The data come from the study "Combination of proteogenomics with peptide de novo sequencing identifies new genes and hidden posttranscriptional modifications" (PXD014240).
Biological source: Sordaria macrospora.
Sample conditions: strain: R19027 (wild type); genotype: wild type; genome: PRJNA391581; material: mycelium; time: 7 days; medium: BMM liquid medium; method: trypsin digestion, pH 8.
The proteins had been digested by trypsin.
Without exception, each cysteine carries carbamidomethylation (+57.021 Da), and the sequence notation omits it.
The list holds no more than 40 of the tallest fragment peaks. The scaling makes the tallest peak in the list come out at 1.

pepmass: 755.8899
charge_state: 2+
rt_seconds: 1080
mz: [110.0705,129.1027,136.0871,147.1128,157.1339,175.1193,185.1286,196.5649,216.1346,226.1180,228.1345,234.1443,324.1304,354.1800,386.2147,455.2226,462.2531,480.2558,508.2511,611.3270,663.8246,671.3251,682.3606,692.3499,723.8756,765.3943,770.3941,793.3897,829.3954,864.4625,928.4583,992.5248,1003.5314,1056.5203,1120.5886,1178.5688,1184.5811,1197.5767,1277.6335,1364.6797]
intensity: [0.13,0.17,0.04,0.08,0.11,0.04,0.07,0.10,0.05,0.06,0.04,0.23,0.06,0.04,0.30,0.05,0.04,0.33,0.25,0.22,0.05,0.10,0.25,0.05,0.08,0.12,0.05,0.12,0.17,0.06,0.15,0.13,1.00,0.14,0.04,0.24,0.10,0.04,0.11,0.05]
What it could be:
  AIEGHPITTEEVSK (99%)
Chemical formula: C65H107N17O24; Monoisotopic mass: 1509.7675 Da; Precursor mass error: -1.5 ppm; Matched intensity: 59%; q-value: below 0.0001; Protein match: SMP domain-containing protein (SMACR_03184, A0A8S9A5M4); Location: 19-32; Organism: Sordaria macrospora; Neutral mass: 1509.765 Da; Stretches of unproven order: A1-I2, E3-H5, P6-I7, T9-E10
What each peak is: y1 147.1128 | y2 234.1443 | y4 462.2531 | y6 692.3499 | y7 793.3897 | y9 1003.5314 | y12 2+ 663.8246 | b2 185.1286 | b5 508.2511 | b11 1178.5688 | b12 1277.6335 | b13 1364.6797 | y1-H2O 129.1027 | y2-H2O 216.1346 | a2 157.1339 | a5 480.2558 | int. EGH 324.1304 | int. PITTEE 671.3251 | Imm-H 110.0705